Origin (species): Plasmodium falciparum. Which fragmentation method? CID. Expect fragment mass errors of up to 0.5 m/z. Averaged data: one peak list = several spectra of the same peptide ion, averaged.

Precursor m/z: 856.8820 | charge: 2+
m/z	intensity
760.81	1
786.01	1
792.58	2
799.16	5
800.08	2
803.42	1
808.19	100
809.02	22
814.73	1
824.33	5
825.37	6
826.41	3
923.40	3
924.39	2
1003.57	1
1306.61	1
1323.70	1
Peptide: (me2)-YQSSPAKPDS(ph)SFYK (very low); (me2)-YQSSPAKPDSS(ph)FYK (very low); (me2)-YQSSPAKPDSSFY(ph)K (very low); (me2)-YQSS(ph)PAKPDSSFYK (very low)
Marked peaks, taking the likeliest candidate: 923.40 y(7)+, 825.37 y(7)-H3PO4+, 808.19 parent-H3PO4++, 924.39 y(7)+ M+1